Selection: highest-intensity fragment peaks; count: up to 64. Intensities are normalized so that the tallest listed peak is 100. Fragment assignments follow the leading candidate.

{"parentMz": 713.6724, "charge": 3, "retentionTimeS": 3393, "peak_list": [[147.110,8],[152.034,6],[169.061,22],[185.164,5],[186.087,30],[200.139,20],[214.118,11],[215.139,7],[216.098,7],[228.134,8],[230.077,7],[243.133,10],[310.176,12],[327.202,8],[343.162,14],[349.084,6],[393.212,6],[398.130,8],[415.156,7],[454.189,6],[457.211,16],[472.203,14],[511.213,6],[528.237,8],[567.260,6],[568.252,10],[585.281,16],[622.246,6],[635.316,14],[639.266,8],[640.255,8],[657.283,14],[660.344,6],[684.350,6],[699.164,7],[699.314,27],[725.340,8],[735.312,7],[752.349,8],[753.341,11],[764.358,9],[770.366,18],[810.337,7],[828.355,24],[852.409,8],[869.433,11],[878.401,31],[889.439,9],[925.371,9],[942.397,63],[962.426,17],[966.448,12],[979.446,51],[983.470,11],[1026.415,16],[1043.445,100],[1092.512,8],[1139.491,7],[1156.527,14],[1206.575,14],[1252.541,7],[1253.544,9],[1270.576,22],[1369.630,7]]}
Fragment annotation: 310.176 is y2 +YK, 457.211 is y3 +M[Oxidation], 699.314 is y5 +NQ, 828.355 is y6 +E, 942.397 is y7 +N, 1043.445 is y8 +T, 1156.527 is y9 +I, 1270.576 is y10 +N, 1369.630 is y11 +V, 186.087 is b2 +GQ, 415.156 is b4 +ND, 528.237 is b5 +L, 657.283 is b6 +E, 770.366 is b7 +L, 869.433 is b8 +V, 983.470 is b9 +N, 393.212 is y3-CH4SO, 567.260 is y4-H2O, 635.316 is y5-CH4SO, 764.358 is y6-CH4SO, 810.337 is y6-H2O, 878.401 is y7-CH4SO, 925.371 is y7-NH3, 979.446 is y8-CH4SO, 1026.415 is y8-NH3, 1139.491 is y9-NH3, 1206.575 is y10-CH4SO, 1253.544 is y10-NH3, 169.061 is b2-NH3, 398.130 is b4-NH3, 511.213 is b5-NH3, 639.266 is b6-H2O, 640.255 is b6-NH3, 752.349 is b7-H2O, 753.341 is b7-NH3, 852.409 is b8-NH3, 966.448 is b9-NH3, 200.139 is int. NI-CO, 214.118 is int. VN, 215.139 is int. IT, 216.098 is int. TN, 228.134 is int. NI, 230.077 is int. ND, 243.133 is int. LE, 327.202 is int. LVN, 343.162 is int. NDL, 472.203 is int. NDLE
Candidates, best first:
1. GQNDLELVNITNENQM[Oxidation]YK (very strong)
PTMs: oxidation on M16; Theoretical neutral mass: 2137.9950 Da; Mass error: +0.2 ppm; Share of listed intensity explained: 85%; Source protein: Clathrin heavy chain (SMACR_05963, A0A8S8ZQY1); Residues: 932-949; Protein's organism: Sordaria macrospora; Precursor neutral mass: 2137.995 Da; Order taken from the database: G1-Q2, N3-D4, N14-Q15, Y17-K18

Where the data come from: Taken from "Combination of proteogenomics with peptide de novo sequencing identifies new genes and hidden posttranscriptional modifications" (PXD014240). Material from Sordaria macrospora was analysed. Cleaved with trypsin.